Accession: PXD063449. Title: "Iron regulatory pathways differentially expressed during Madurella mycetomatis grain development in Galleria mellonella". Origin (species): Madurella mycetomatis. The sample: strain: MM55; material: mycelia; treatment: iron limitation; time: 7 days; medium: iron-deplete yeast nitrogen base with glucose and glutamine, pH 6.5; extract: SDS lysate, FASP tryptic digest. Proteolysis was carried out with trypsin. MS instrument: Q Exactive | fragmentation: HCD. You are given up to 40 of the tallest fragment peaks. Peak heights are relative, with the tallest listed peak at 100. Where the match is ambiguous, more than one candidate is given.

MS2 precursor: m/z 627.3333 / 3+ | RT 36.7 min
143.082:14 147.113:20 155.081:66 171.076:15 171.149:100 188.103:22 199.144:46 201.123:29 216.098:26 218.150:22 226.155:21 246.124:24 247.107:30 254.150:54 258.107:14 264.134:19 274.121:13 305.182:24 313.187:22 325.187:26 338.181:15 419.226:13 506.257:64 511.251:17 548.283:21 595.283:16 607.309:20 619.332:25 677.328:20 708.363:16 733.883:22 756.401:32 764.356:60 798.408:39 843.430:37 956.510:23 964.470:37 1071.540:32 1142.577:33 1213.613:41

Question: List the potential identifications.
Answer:
* VVNTPGVAADLSHISSNAK (0.99)

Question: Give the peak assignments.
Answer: 171.15 [a2]; 155.08 [internal-PG]; 506.26 [y5]; 254.15 [internal-PGV]; 199.14 [b2]; 1213.61 [y12]; 843.43 [y8]; 1142.58 [y11]; 1071.54 [y10]; 756.40 [y7]; 201.12 [y2-NH3]; 216.10 [internal-NT]; 325.19 [internal-PGVA]; 956.51 [y9]; 313.19 [b3]; 188.10 [internal-NT-CO]; 218.15 [y2]; 733.88 [y15++]; 607.31 [y12++]; 147.11 [y1]; 511.25 [internal-PGVAAD]; 338.18 [internal-LSH]; 258.11 [internal-AAD]; 143.08 [internal-AA]; 419.23 [y4]

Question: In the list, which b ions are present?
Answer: b2 and b3.